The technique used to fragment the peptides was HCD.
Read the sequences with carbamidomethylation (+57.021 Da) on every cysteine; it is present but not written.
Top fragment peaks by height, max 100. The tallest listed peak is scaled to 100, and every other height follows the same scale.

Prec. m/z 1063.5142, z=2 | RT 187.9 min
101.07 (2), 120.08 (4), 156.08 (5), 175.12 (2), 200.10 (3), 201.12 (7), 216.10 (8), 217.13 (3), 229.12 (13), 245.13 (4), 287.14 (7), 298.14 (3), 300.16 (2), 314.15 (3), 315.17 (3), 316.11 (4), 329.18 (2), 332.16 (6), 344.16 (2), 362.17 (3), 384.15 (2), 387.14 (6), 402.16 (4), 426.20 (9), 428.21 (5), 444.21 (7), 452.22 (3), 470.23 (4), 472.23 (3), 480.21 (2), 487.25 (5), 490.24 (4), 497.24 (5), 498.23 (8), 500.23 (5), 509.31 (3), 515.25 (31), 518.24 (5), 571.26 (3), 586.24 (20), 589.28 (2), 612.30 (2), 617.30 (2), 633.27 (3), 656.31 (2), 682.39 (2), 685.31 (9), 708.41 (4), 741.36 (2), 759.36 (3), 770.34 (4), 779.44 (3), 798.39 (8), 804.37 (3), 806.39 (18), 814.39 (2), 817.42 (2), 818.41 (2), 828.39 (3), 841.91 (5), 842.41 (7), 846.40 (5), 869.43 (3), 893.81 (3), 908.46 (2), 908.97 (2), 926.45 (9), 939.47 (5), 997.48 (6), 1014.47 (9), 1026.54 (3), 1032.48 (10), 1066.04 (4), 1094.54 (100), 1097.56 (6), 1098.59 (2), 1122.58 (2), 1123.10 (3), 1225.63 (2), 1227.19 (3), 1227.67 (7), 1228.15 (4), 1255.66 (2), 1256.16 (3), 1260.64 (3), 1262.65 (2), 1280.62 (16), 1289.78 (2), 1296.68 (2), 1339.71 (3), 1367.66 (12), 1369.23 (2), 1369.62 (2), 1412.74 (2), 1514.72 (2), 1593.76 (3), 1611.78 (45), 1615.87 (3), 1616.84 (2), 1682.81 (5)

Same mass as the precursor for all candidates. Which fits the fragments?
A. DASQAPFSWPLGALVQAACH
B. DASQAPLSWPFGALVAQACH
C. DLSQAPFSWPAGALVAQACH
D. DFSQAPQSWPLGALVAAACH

Chosen: C (DLSQAPFSWPAGALVAQACH). Matched b and y fragment ions: 9 for A, 9 for B, 24 for C and 5 for D.

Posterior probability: 0.99
Interpreted peaks: 1094.54 = y11, 1611.78 = y15, 515.25 = b5, 586.24 = y5, 806.39 = y15(2+), 1280.62 = y12, 229.12 = b2, 1367.66 = y13, 1032.48 = b9, 685.31 = y6, 1014.47 = b9-H2O, 926.45 = y9, 426.20 = b4-H2O, 216.10 = internal-SQ, 798.39 = y7, 842.41 = y16(2+) isotope, 444.21 = b4, 201.12 = a2, 287.14 = internal-SQA, 997.48 = y10, 387.14 = y3, 332.16 = internal-PFS, 156.08 = y1, 846.40 = b8, 518.24 = internal-PFSW, 487.25 = a5, 841.91 = y16(2+), 1682.81 = y16, 316.11 = y2, 120.08 = imm F, 245.13 = internal-PF, 869.43 = y8, 217.13 = internal-PF-CO, 298.14 = b3-H2O, 314.15 = internal-PFS-H2O, 509.31 = internal-PAGALV, 828.39 = b8-H2O, 200.10 = internal-QA, 759.36 = b7, 1593.76 = y15-H2O, 741.36 = b7-H2O, 329.18 = internal-LSQ, 612.30 = b6, 1514.72 = y14, 101.07 = imm Q